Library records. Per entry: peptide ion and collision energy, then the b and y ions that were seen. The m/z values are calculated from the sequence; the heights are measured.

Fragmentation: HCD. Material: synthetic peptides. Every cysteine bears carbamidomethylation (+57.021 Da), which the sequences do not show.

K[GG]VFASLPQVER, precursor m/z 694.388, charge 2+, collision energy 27
175.119 ; intensité 3 = y1
304.162 ; intensité 3 = y2
342.214 ; intensité 21 = b2
403.230 ; intensité 2 = y3
489.282 ; intensité 12 = b3
531.289 ; intensité 2 = y4
560.319 ; intensité 7 = b4
628.341 ; intensité 35 = y5
647.351 ; intensité 4 = b5
741.425 ; intensité 8 = y6
760.435 ; intensité 11 = b6
828.457 ; intensité 22 = y7
899.495 ; intensité 31 = y8
985.547 ; intensité 1 = b8
1046.563 ; intensité 100 = y9
1145.631 ; intensité 8 = y10

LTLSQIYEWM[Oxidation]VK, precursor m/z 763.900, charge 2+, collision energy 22
147.113 ; intensité 12 = y1
215.139 ; intensité 24 = b2
246.181 ; intensité 9 = y2
328.223 ; intensité 5 = b3
393.217 ; intensité 19 = y3
415.255 ; intensité 14 = b4
543.314 ; intensité 23 = b5
556.776 ; intensité 4 = y8^2
579.296 ; intensité 30 = y4
600.292 ; intensité 6 = y9^2
656.398 ; intensité 29 = b6
656.834 ; intensité 33 = y10^2
707.358 ; intensité 10 = y11^2
708.339 ; intensité 27 = y5
819.461 ; intensité 6 = b7
871.402 ; intensité 100 = y6
948.504 ; intensité 8 = b8
984.486 ; intensité 51 = y7
1112.544 ; intensité 25 = y8
1134.583 ; intensité 4 = b9
1199.577 ; intensité 45 = y9
1281.618 ; intensité 4 = b10
1312.661 ; intensité 17 = y10
1380.687 ; intensité 5 = b11
1413.708 ; intensité 2 = y11

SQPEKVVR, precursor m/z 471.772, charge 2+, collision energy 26
175.119 ; intensité 2 = y1
216.098 ; intensité 35 = b2
364.227 ; intensité 74 = y6^2
373.256 ; intensité 2 = y3
501.351 ; intensité 7 = y4
630.393 ; intensité 4 = y5
727.446 ; intensité 100 = y6

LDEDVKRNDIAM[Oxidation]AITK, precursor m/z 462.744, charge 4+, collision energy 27
147.113 ; intensité 6 = y1
229.118 ; intensité 11 = b2
248.160 ; intensité 13 = y2
290.162 ; intensité 1 = y5^2
325.681 ; intensité 2 = y6^2
358.161 ; intensité 2 = b3
361.245 ; intensité 5 = y3
362.512 ; intensité 6 = b9^3
400.207 ; intensité 1 = b10^3
423.886 ; intensité 1 = b11^3
432.282 ; intensité 13 = y4
459.262 ; intensité 26 = y12^3
472.898 ; intensité 2 = b12^3
473.188 ; intensité 6 = b4
497.605 ; intensité 4 = y13^3
534.271 ; intensité 2 = b14^3
540.619 ; intensité 14 = y14^3
543.265 ; intensité 12 = b9^2
574.808 ; intensité 3 = y10^2
578.961 ; intensité 100 = y15^3
599.807 ; intensité 3 = b10^2
635.325 ; intensité 9 = b11^2
638.856 ; intensité 5 = y11^2
650.354 ; intensité 10 = y6
688.390 ; intensité 2 = y12^2
708.843 ; intensité 2 = b12^2
744.362 ; intensité 4 = b13^2
745.903 ; intensité 6 = y13^2
763.438 ; intensité 3 = y7

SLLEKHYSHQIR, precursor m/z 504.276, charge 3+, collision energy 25
175.119 ; intensité 4 = y1
201.123 ; intensité 25 = b2
277.164 ; intensité 2 = y4^2
288.203 ; intensité 2 = y2
314.207 ; intensité 3 = b3
320.680 ; intensité 1 = y5^2
402.212 ; intensité 5 = y6^2
416.262 ; intensité 4 = y3
436.237 ; intensité 2 = b7^2
443.250 ; intensité 1 = b4
470.741 ; intensité 13 = y7^2
479.753 ; intensité 3 = b8^2
534.789 ; intensité 16 = y8^2
548.283 ; intensité 2 = b9^2
553.320 ; intensité 5 = y4
599.310 ; intensité 23 = y9^2
612.312 ; intensité 1 = b10^2
640.353 ; intensité 8 = y5
655.852 ; intensité 100 = y10^2
668.854 ; intensité 2 = b11^2
712.394 ; intensité 3 = y11^2
803.416 ; intensité 5 = y6
940.475 ; intensité 4 = y7

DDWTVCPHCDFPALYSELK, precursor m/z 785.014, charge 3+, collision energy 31
147.113 ; intensité 16 = y1
231.061 ; intensité 27 = b2
260.197 ; intensité 31 = y2
389.239 ; intensité 7 = y3
417.140 ; intensité 24 = b3
460.758 ; intensité 19 = y8^2
476.271 ; intensité 31 = y4
518.188 ; intensité 23 = b4
617.257 ; intensité 3 = b5
639.335 ; intensité 26 = y5
740.350 ; intensité 100 = y12^2
752.419 ; intensité 25 = y6
788.877 ; intensité 97 = y13^2
823.456 ; intensité 14 = y7
868.892 ; intensité 50 = y14^2
918.426 ; intensité 46 = y15^2
920.509 ; intensité 61 = y8
968.950 ; intensité 77 = y16^2
1061.990 ; intensité 15 = y17^2
1067.577 ; intensité 19 = y9
1103.964 ; intensité 8 = b18^2
1182.604 ; intensité 15 = y10
1342.635 ; intensité 25 = y11
1479.694 ; intensité 5 = y12
1576.746 ; intensité 8 = y13

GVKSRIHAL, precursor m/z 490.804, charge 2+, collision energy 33
132.102 ; intensité 15 = y1
157.097 ; intensité 13 = b2
203.139 ; intensité 21 = y2
340.198 ; intensité 18 = y3
372.224 ; intensité 5 = b4
389.738 ; intensité 94 = b7^2
412.759 ; intensité 71 = y7^2
425.256 ; intensité 82 = b8^2
453.282 ; intensité 3 = y4
462.293 ; intensité 7 = y8^2
528.325 ; intensité 20 = b5
609.383 ; intensité 10 = y5
641.409 ; intensité 17 = b6
696.415 ; intensité 100 = y6
778.468 ; intensité 34 = b7
824.510 ; intensité 94 = y7

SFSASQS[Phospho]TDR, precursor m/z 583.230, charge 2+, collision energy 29
175.119 ; intensité 19 = y1
235.108 ; intensité 66 = b2
290.146 ; intensité 5 = y2
322.140 ; intensité 23 = b3
387.145 ; intensité 13 = y6^2
391.194 ; intensité 11 = y3
393.177 ; intensité 4 = b4
466.179 ; intensité 8 = y8^2
480.209 ; intensité 3 = b5
558.192 ; intensité 14 = y4
686.250 ; intensité 5 = y5
773.283 ; intensité 53 = y6
844.320 ; intensité 32 = y7
931.352 ; intensité 100 = y8

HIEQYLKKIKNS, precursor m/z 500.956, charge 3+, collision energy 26
106.050 ; intensité 26 = y1
220.093 ; intensité 24 = y2
251.150 ; intensité 38 = b2
295.187 ; intensité 9 = y5^2
336.161 ; intensité 6 = b5^2
348.188 ; intensité 12 = y3
359.235 ; intensité 12 = y6^2
380.193 ; intensité 6 = b3
392.703 ; intensité 3 = b6^2
415.777 ; intensité 9 = y7^2
461.272 ; intensité 18 = y4
497.308 ; intensité 6 = y8^2
508.251 ; intensité 38 = b4
520.798 ; intensité 21 = b8^2
561.338 ; intensité 15 = y9^2
577.340 ; intensité 32 = b9^2
589.367 ; intensité 41 = y5
625.859 ; intensité 100 = y10^2
641.388 ; intensité 41 = b10^2
671.315 ; intensité 56 = b5
682.401 ; intensité 94 = y11^2
698.409 ; intensité 6 = b11^2
717.462 ; intensité 38 = y6
784.399 ; intensité 29 = b6
830.546 ; intensité 6 = y7
912.494 ; intensité 9 = b7

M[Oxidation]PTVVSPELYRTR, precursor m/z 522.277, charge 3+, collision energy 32
175.119 ; intensité 6 = y1
245.095 ; intensité 21 = b2
346.143 ; intensité 2 = b3
354.711 ; intensité 12 = y5^2
445.212 ; intensité 1 = b4
467.759 ; intensité 29 = y7^2
511.275 ; intensité 69 = y8^2
560.809 ; intensité 100 = y9^2
595.331 ; intensité 2 = y4
610.343 ; intensité 57 = y10^2
660.867 ; intensité 65 = y11^2
708.415 ; intensité 1 = y5
709.394 ; intensité 44 = y12^2
934.510 ; intensité 4 = y7
1021.543 ; intensité 3 = y8

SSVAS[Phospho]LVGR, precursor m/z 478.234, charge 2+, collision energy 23
175.071 ; intensité 48 = b2
175.119 ; intensité 18 = y1
232.140 ; intensité 54 = y2
274.140 ; intensité 29 = b3
331.209 ; intensité 37 = y3
345.177 ; intensité 21 = b4
391.202 ; intensité 92 = y7^2
434.718 ; intensité 22 = y8^2
444.293 ; intensité 16 = y4
611.291 ; intensité 61 = y5
682.328 ; intensité 100 = y6
781.397 ; intensité 43 = y7